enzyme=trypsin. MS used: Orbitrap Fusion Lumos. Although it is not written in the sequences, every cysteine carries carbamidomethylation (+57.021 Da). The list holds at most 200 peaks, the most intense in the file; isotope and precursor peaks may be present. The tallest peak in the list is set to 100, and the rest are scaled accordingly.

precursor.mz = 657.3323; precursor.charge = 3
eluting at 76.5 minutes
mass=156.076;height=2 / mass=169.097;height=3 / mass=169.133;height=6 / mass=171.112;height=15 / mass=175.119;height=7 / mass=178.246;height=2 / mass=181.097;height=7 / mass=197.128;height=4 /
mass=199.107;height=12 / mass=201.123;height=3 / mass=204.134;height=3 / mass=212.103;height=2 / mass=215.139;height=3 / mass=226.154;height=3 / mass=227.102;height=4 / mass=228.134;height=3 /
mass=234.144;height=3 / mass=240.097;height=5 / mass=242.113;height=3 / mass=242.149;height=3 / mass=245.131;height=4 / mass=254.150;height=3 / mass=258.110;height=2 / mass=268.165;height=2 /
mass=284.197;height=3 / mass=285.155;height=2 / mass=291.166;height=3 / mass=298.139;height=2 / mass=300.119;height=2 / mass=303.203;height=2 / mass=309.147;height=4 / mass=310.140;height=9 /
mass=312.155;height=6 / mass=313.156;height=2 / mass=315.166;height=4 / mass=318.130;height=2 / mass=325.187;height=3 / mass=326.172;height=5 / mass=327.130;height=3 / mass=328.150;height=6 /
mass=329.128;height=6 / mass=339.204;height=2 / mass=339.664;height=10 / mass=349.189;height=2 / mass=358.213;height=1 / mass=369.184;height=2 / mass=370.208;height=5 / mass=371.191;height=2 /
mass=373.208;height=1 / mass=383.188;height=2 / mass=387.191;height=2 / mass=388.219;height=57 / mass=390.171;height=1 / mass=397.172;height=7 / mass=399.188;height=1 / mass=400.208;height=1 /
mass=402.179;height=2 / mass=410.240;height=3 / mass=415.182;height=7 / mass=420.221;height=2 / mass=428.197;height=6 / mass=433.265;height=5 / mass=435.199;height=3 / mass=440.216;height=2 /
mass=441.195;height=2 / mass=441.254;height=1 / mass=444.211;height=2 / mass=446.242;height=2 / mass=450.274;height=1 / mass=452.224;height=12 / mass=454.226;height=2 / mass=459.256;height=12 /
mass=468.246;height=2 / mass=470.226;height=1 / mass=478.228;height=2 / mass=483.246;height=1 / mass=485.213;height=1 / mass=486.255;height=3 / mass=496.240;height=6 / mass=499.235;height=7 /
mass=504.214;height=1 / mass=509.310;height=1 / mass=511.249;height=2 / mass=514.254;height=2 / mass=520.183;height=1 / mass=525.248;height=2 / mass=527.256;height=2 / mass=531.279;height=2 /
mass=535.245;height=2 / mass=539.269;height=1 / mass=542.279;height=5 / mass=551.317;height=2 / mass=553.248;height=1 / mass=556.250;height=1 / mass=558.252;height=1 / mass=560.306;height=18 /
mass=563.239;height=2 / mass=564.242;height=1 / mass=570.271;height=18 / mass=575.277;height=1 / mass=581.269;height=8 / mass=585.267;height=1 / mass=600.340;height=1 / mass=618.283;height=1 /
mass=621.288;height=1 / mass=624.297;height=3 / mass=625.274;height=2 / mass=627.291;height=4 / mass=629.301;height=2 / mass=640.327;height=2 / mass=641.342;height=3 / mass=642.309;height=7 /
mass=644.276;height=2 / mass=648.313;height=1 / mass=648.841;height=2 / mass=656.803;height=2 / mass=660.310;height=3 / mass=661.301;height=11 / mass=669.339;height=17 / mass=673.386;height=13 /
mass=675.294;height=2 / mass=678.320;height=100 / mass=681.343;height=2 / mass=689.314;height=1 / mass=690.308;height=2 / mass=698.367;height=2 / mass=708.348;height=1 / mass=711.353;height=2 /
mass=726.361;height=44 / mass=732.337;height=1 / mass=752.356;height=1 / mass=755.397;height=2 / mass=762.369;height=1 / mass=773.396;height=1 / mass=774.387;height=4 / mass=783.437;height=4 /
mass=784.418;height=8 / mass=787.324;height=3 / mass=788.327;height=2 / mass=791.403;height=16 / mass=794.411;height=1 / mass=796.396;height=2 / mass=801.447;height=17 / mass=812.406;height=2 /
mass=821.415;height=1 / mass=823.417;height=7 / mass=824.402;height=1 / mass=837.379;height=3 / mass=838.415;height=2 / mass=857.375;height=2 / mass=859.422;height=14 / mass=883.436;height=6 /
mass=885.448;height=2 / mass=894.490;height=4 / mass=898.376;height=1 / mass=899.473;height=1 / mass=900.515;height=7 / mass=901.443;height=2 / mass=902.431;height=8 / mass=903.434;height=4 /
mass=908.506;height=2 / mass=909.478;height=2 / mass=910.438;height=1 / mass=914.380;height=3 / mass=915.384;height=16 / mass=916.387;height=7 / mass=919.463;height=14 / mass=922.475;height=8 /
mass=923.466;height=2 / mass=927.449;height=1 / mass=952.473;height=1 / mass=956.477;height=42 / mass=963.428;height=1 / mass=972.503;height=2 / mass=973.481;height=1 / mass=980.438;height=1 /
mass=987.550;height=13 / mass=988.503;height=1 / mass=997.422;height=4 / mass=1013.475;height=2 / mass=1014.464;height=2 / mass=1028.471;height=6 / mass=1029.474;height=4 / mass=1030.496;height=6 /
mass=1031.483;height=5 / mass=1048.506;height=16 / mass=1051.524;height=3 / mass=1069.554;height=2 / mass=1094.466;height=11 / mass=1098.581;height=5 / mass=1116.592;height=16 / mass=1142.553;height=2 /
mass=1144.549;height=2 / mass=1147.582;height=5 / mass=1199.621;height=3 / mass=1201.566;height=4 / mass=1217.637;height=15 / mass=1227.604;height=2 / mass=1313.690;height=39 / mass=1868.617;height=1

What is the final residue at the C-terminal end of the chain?
Arginine, i.e. R.

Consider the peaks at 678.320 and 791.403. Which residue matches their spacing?
The distance between the peaks is 113.083, which fits the residue mass of leucine or isoleucine (L/I), 113.084.

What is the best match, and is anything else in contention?
CPAVAAVGPVEQLPEYNR
Posterior probability: 99%

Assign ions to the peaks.
175.119 y1, 228.134 internal AVG, 242.149 internal AVA, 254.150 internal VGP, 268.165 internal PAV, 325.187 internal AVGP, 326.172 internal PVE, 329.128 b3, 339.204 internal QLP, 339.664 y5^2, 371.191 internal EQL, 410.240 internal PAVAA, 428.197 b4, 435.199 y3-17, 452.224 y3, 468.246 internal EQLP, 499.235 b5, 509.310 internal PAVAAV, 542.279 a6, 570.271 b6, 581.269 y4, 641.342 a7, 660.310 y5-18, 661.301 y5-17, 669.339 b7, 678.320 y5, 698.367 a8, 708.348 b8-18, 726.361 b8, 773.396 y6-18, 791.403 y6, 823.417 b9, 894.490 a10, 902.431 y7-17, 903.434 y7-17+i, 919.463 y7, 922.475 b10, 1030.496 y8-18, 1031.483 y8-17, 1048.506 y8, 1051.524 b11, 1147.582 y9, 1227.604 y10-17
Probably mixed in: IGNFSNMTFVGK (2+), giving 171.112 b2, 204.134 y2, 285.155 b3, 303.203 y3, 450.274 y4, 551.317 y5, 883.436 y8, 1144.549 y10, 1201.566 y11